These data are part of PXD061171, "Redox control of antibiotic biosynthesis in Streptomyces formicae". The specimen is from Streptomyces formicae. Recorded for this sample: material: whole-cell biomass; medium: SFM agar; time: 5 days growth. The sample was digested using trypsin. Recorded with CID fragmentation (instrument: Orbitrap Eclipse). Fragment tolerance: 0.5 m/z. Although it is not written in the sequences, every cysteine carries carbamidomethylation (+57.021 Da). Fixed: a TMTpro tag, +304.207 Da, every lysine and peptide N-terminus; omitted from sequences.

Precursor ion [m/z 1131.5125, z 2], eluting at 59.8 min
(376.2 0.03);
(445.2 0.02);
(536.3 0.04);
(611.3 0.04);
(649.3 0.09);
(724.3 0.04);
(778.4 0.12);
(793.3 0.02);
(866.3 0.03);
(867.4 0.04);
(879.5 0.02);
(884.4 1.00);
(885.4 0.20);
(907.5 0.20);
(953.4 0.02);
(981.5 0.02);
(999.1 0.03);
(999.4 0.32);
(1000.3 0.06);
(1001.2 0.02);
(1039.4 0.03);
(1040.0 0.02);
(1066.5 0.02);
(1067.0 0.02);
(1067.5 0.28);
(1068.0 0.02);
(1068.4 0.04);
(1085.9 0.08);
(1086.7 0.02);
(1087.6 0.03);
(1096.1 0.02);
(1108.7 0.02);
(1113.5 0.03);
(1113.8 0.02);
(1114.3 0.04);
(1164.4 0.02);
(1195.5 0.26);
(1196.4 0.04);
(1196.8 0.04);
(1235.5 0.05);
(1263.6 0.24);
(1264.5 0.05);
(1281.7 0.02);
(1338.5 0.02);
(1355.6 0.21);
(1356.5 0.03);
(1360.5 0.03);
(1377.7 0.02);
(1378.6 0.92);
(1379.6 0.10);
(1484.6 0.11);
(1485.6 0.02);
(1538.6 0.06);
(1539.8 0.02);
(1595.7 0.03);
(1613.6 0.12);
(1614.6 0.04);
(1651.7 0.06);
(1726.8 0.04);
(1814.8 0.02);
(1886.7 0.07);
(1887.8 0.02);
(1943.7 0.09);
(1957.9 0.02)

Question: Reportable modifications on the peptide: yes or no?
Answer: No, nothing to report.

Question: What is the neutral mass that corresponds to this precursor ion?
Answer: The neutral mass is 2261.010 Da, from (m/z − 1.00728) × 2.

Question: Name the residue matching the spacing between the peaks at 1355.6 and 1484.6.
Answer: The difference is 129.0, which corresponds to glutamate (E), residue mass 129.0.

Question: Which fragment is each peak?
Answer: 884.4 -> y7 | 1378.6 -> b9 | 999.4 -> y8 | 1067.5 -> b6 | 1195.5 -> y10 | 1263.6 -> b8 | 1355.6 -> y11 | 907.5 -> b5 | 885.4 -> y7 isotope | 778.4 -> b4 | 1613.6 -> y13 | 1484.6 -> y12 | 1379.6 -> b9 isotope | 649.3 -> b3 | 1943.7 -> b13 | 1886.7 -> y15 | 1000.3 -> y8 isotope | 1651.7 -> b11 | 1538.6 -> b10 | 1235.5 -> a8 | 1264.5 -> b8 isotope | 1196.4 -> y10 isotope | 536.3 -> b2 | 867.4 -> y7-NH3 | 1614.6 -> y13 isotope | 724.3 -> y6 | 1726.8 -> y14 | 611.3 -> y5 | 376.2 -> b1 | 1039.4 -> a6 | 1595.7 -> y13-H2O | 1360.5 -> b9-H2O | 1356.5 -> y11 isotope | 866.3 -> y7-H2O | 1485.6 -> y12 isotope | 879.5 -> a5 | 1338.5 -> y11-NH3 | 1887.8 -> y15 isotope | 1814.8 -> b12 | 1539.8 -> b10 isotope

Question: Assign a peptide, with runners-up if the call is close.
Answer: ACIEECPVDCIYEGSR
Certainty: 99%

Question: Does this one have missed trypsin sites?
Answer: No missed sites.

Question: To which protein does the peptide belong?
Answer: Ferredoxin (KY5_5241, A0A291QEX3), residues 16 to 31.

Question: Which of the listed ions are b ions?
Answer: b1, b2, b3, b4, b5, b6, b8, b9, b10, b11, b12 and b13.

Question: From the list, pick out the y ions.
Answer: y5, y6, y7, y8, y10, y11, y12, y13, y14 and y15.